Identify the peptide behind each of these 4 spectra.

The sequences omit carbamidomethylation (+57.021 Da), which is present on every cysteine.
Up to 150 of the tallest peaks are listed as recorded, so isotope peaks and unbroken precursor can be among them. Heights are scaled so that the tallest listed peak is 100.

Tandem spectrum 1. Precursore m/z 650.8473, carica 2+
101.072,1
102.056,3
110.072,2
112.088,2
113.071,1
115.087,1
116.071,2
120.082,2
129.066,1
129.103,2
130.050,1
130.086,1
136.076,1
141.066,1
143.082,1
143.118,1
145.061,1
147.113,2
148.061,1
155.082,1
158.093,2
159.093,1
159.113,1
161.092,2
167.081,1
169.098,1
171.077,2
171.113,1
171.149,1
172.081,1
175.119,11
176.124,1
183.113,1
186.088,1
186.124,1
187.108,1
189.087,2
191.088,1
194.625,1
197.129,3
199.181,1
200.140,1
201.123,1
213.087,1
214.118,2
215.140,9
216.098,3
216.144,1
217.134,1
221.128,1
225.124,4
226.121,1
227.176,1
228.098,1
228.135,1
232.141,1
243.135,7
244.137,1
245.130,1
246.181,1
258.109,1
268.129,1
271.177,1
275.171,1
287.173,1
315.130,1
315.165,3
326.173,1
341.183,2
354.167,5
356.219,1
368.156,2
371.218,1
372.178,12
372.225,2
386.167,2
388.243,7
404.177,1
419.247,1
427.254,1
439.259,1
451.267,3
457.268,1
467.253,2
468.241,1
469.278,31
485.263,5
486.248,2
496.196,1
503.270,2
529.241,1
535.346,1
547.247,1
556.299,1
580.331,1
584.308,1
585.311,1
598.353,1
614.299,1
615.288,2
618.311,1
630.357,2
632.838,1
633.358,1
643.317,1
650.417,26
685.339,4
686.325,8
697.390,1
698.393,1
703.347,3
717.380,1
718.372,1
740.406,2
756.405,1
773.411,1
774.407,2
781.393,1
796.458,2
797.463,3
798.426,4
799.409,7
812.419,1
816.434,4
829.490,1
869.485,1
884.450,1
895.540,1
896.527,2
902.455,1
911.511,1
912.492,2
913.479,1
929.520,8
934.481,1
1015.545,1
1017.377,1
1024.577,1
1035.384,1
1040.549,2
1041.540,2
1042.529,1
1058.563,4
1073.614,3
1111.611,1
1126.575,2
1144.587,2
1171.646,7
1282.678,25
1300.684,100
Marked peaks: 175.119 = y1 +R, 388.243 = y3 +GR, 503.270 = y4 +D, 703.347 = y6 +AE, 816.434 = y7 +I, 929.520 = y8 +I, 1058.563 = y9 +E, 1171.646 = y10 +L, 243.135 = b2 +EL, 372.178 = b3 +E, 485.263 = b4 +I, 598.353 = b5 +I, 798.426 = b7 +AE, 1126.575 = b10 +DGR, 158.093 = y1-NH3, 371.218 = y3-NH3, 486.248 = y4-NH3, 614.299 = y5-H2O, 615.288 = y5-NH3, 685.339 = y6-H2O, 686.325 = y6-NH3, 799.409 = y7-NH3, 911.511 = y8-H2O, 912.492 = y8-NH3, 1040.549 = y9-H2O, 1041.540 = y9-NH3, 225.124 = b2-H2O, 354.167 = b3-H2O, 467.253 = b4-H2O, 580.331 = b5-H2O, 102.056 = a1, 215.140 = a2, 457.268 = a4, 1300.684 = precursor, 356.219 = internal-LEI, 427.254 = internal-EIIA, 112.088 = R-NH3 immonium, 176.124 = y1 isotope, 216.144 = a2 isotope, 244.137 = b2 isotope
Possible peptides:
  ELEIIAEDGRR	99%
Modified residues: none
Calculated monoisotopic mass: 1299.6783 Da
Measured neutral mass: 1299.680 Da

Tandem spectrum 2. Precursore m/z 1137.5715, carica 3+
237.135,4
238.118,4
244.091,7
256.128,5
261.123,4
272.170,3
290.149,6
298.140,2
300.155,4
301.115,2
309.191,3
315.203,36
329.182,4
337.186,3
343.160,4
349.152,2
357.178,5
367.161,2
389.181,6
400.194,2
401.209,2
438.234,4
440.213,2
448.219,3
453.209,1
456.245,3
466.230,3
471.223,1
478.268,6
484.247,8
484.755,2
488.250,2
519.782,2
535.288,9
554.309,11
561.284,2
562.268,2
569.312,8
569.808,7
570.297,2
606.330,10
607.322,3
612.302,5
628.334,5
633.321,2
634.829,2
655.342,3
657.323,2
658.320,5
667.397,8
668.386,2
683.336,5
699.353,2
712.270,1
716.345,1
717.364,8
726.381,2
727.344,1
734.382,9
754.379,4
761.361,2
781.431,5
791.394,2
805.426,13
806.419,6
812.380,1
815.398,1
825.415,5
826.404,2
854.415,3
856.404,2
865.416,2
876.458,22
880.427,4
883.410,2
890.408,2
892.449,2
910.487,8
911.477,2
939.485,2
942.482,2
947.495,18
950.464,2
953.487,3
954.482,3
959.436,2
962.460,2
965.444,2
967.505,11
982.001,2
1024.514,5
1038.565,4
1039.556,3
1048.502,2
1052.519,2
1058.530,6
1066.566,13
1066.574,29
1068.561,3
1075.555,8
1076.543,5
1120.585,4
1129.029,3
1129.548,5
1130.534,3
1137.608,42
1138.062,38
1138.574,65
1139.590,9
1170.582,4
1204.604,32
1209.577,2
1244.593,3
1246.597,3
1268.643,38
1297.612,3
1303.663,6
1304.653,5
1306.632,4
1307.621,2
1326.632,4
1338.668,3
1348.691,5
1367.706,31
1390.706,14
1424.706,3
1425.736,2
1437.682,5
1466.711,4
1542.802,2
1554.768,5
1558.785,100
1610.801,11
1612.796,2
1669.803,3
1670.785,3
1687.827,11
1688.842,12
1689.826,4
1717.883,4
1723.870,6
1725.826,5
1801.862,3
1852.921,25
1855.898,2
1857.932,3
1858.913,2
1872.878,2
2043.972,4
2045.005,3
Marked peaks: 315.203 = y3 +PAK, 478.268 = y4 +Y, 535.288 = y5 +G, 606.330 = y6 +A, 734.382 = y7 +Q, 805.426 = y8 +A, 876.458 = y9 +A, 947.495 = y10 +A, 1075.555 = y11 +Q, 1204.604 = y12 +E, 1303.663 = y13 +V, 1390.706 = y14 +S, 1558.785 = y16 +PA, 1687.827 = y17 +E, 1857.932 = y19 +GI, 2043.972 = y21 +GE, 554.309 = b5, 667.397 = b6 +I, 781.431 = b7 +N, 910.487 = b8 +E, 967.505 = b9 +G, 484.247 = b9++, 1066.566 = b10 +V, 569.312 = b11++ +A, 1268.643 = b12 +M, 634.829 = b12++, 1367.706 = b13 +V, 1610.801 = b16 +GEG, 1723.870 = b17 +I, 1852.921 = b18 +E, 717.364 = y7-NH3, 1058.530 = y11-NH3, 1669.803 = y17-H2O, 1670.785 = y17-NH3, 892.449 = y18-NH3++, 1129.029 = y23-NH3++, 1306.632 = y27-H2O++, 950.464 = b9-NH3, 1120.585 = b11-NH3, 238.118 = internal-PAS-H2O, 244.091 = internal-NE, 256.128 = internal-PAS, 261.123 = internal-YP, 298.140 = internal-EPA, 300.155 = internal-EGI, 301.115 = internal-NEG, 343.160 = internal-VGEG, 357.178 = internal-INE, 389.181 = internal-AGYP, 612.302 = internal-PASVEQ, 1688.842 = y17 isotope
Possible peptides:
  VIGHFINEGVAMVGEGIEPASVEQAAAQAGYPAK	99%
Modified residues: none
Calculated monoisotopic mass: 3409.6976 Da
Measured neutral mass: 3409.693 Da

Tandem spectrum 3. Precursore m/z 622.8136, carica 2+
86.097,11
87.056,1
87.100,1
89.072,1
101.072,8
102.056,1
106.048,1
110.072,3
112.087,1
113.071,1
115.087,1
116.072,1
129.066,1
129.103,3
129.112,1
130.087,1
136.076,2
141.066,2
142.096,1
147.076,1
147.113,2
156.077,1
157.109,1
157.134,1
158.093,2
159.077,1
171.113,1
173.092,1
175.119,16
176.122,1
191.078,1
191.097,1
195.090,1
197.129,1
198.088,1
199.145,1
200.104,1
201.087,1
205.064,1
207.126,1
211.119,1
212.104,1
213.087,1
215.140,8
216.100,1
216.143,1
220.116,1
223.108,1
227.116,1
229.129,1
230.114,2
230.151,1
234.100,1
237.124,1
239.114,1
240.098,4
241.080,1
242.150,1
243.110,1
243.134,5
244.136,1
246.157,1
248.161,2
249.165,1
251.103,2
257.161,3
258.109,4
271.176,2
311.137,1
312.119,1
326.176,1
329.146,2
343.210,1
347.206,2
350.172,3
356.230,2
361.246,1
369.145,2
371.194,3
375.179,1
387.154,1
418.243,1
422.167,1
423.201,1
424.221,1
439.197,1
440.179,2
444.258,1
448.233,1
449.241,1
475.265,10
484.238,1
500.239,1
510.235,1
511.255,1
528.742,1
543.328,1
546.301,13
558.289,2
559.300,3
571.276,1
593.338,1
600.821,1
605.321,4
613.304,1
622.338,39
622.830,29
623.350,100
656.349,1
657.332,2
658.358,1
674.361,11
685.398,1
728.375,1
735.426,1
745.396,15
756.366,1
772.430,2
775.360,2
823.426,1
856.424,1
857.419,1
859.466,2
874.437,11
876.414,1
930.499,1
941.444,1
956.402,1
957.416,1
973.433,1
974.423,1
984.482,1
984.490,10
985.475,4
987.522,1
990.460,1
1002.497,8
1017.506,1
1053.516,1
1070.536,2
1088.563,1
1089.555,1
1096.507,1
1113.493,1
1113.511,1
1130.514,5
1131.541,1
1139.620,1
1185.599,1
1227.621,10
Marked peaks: 175.119 = y1 +R, 246.157 = y2 +A, 347.206 = y3 +T, 418.243 = y4 +A, 475.265 = y5 +G, 546.301 = y6 +A, 674.361 = y7 +Q, 745.396 = y8 +A, 874.437 = y9 +E, 1002.497 = y10 +Q, 1131.541 = y11 +E, 243.134 = b2 +LE, 371.194 = b3 +Q, 500.239 = b4 +E, 571.276 = b5 +A, 157.109 = y1-H2O, 158.093 = y1-NH3, 229.129 = y2-NH3, 656.349 = y7-H2O, 657.332 = y7-NH3, 728.375 = y8-NH3, 856.424 = y9-H2O, 857.419 = y9-NH3, 984.490 = y10-H2O, 985.475 = y10-NH3, 215.140 = a2, 129.066 = internal-AG, 173.092 = internal-AT, 200.104 = internal-AQ, 201.087 = internal-EA, 212.104 = internal-GAT-H2O, 230.114 = internal-GAT, 240.098 = internal-EQ-H2O, 258.109 = internal-EQ, 311.137 = internal-QEA-H2O, 329.146 = internal-QEA, 369.145 = internal-EQE-H2O, 387.154 = internal-EQE, 86.097 = L/I immonium, 101.072 = Q immonium, 102.056 = E immonium, 112.087 = R-NH3 immonium, 129.112 = R immonium, 87.100 = L/I immonium isotope, 176.122 = y1 isotope, 216.143 = a2 isotope, 244.136 = b2 isotope
Possible peptides:
  LEQEAQAGATAR	99%
Modified residues: none
Calculated monoisotopic mass: 1243.6157 Da
Measured neutral mass: 1243.613 Da

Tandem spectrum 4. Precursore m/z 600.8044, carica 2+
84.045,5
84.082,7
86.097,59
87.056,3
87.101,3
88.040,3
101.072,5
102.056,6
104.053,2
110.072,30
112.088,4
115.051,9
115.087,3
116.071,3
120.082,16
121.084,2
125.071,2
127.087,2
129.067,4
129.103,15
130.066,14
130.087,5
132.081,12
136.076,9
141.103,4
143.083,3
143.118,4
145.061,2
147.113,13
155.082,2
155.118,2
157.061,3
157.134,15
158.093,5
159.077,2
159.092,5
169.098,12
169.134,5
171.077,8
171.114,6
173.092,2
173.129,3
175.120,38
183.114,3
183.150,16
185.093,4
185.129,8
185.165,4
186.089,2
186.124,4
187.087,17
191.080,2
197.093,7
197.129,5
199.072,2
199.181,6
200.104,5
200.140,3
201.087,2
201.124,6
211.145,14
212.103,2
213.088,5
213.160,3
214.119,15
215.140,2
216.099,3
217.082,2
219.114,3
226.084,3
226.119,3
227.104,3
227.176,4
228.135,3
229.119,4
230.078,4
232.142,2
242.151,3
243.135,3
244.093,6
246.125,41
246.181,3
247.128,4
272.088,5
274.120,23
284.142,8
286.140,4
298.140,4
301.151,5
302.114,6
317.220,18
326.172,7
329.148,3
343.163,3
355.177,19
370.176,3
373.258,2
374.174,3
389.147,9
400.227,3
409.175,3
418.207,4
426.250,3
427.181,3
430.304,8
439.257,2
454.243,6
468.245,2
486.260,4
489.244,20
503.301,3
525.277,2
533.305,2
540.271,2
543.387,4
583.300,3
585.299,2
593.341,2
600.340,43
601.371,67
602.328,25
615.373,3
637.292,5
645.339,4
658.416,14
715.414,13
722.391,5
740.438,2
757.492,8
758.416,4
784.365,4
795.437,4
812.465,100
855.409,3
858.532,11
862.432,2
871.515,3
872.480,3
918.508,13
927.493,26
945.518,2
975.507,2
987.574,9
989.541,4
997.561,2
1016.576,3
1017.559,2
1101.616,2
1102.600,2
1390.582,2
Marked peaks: 175.120 = y1 +R, 418.207 = y3 +QD, 489.244 = y4 +A, 715.414 = y6 +LL, 812.465 = y7 +P, 927.493 = y8 +D, 274.120 = b2 +SW, 389.147 = b3 +D, 158.093 = y1-NH3, 585.299 = y5-NH3, 795.437 = y7-NH3, 246.125 = a2, 326.172 = internal-DPL, 439.257 = internal-DPLL, 84.045 = Q-NH3 immonium, 86.097 = L/I immonium, 88.040 = D immonium, 101.072 = Q immonium, 112.088 = R-NH3 immonium, 159.092 = W immonium, 87.101 = L/I immonium isotope, 247.128 = a2 isotope
Possible peptides:
  SWDPLLAQDR	99%
Modified residues: none
Calculated monoisotopic mass: 1199.5935 Da
Measured neutral mass: 1199.594 Da

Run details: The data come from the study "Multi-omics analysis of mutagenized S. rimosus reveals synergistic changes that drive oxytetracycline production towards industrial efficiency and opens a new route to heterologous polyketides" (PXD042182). Organism of origin: Streptomyces rimosus subsp. rimosus. Digestion protease: trypsin. Source instrument: Q Exactive HF. These are deconvoluted peaks, so an ion of higher charge, the precursor included, can appear at its 1+ m/z.